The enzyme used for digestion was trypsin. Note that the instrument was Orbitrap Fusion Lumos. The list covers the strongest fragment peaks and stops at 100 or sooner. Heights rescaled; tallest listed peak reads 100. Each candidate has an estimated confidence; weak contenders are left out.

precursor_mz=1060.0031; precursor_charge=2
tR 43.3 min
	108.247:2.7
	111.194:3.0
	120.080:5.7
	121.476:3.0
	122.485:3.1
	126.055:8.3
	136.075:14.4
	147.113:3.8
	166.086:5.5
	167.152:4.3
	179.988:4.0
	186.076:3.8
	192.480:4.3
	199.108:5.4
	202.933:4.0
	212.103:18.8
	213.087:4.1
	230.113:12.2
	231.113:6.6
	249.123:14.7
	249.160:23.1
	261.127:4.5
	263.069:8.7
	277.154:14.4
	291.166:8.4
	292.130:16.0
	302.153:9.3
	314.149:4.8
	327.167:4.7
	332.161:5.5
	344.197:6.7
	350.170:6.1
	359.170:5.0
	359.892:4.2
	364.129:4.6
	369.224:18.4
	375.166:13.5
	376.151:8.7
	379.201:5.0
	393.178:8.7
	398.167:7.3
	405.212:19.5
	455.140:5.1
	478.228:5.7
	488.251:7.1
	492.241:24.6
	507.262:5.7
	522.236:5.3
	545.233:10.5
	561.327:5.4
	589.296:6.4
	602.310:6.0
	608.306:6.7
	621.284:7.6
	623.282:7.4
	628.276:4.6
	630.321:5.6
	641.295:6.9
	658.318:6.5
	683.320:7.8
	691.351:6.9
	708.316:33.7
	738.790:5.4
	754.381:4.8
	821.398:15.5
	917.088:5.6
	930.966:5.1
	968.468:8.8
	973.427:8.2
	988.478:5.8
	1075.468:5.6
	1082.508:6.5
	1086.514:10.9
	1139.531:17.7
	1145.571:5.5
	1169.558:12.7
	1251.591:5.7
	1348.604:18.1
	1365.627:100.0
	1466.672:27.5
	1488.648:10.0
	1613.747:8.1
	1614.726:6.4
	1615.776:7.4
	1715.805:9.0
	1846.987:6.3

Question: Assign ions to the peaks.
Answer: 147.113 [y1 +K]; 291.166 [y3 +GS]; 492.241 [y5 +SN]; 621.284 [y6 +E]; 708.316 [y7 +S]; 821.398 [y8 +L]; 968.468 [y9 +F]; 1082.508 [y10 +N]; 1139.531 [y11 +G]; 1365.627 [y13 +PE]; 683.320 [y13(2+)]; 1466.672 [y14 +T]; 1613.747 [y15 +F]; 277.154 [b2 +IY]; 405.212 [b3 +Q]; 754.381 [b6 +TFT]; 1348.604 [y13-NH3]; 488.251 [b4-H2O]; 249.160 [a2]; 199.108 [internal-TP]; 212.103 [internal-QT-H2O]; 230.113 [internal-QT]; 231.113 [internal-TF-H2O]; 249.123 [internal-TF]; 292.130 [internal-YQ]; 332.161 [internal-TFT-H2O]; 350.170 [internal-TFT]; 375.166 [internal-YQT-H2O]; 393.178 [internal-YQT]; 398.167 [internal-PEGN]; 478.228 [internal-QTFT]; 545.233 [internal-PEGNF]; 658.318 [internal-PEGNFL]; 120.080 [imm. F]; 136.075 [imm. Y]

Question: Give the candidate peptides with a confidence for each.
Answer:
  IYQTFTPEGNFLSESNGSK (99%)

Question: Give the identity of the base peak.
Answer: That peak, m/z 1365.627, is y13: the last 13 residues (PEGNFLSESNGSK), charge 1+.

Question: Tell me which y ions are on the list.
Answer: y1, y3, y5, y6, y7, y8, y9, y10, y11, y13, y14 and y15.

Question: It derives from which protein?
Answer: TonB-dependent receptor (CTM53_06285, A0AAJ3RU06), residues 281 to 299.

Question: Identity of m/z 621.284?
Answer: m/z 621.284 is labelled y6, which refers to the last 6 residues (ESNGSK), charge 1+.